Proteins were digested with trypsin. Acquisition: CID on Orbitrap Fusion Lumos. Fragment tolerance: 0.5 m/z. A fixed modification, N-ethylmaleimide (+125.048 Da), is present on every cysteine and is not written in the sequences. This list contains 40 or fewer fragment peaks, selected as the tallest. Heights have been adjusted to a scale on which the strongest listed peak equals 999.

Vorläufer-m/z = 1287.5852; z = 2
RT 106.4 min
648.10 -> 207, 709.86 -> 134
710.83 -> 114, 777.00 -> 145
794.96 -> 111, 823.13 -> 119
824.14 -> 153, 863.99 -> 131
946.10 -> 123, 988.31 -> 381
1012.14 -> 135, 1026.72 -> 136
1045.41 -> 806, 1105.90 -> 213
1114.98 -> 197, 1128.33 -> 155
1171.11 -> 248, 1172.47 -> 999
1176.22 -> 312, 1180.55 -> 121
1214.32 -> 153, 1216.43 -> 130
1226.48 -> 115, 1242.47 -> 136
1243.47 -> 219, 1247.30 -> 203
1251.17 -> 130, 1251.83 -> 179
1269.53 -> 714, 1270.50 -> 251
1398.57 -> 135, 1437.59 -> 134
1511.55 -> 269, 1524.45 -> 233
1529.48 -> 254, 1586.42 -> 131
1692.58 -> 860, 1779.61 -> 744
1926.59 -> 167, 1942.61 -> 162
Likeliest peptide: TLMQGTYSPASNFMGPGWIDTDGK, 0.99
Modifications: none
Elemental formula: C113H168N28O37S2
Matched intensity: 56%
Backbone bonds with an ion: 12 of 23
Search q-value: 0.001
Measured neutral mass: 2573.156 Da
Specificity: one end was not made by the enzyme
Peaks accounted for: 648.10 is y6 | 988.31 is y9 | 1045.41 is y10 | 1176.22 is y11 | 1437.59 is y13 | 1524.45 is y14 | 1692.58 is y16 | 1779.61 is y17 | 1942.61 is y18 | 1114.98 is y21(2+) | 1180.55 is y22(2+) | 794.96 is b7 | 1251.17 is b12 | 1398.57 is b13 | 1529.48 is b14 | 1586.42 is b15 | 1926.59 is b18 | 1105.90 is y21-18(2+) | 777.00 is b7-18 | 1511.55 is b14-18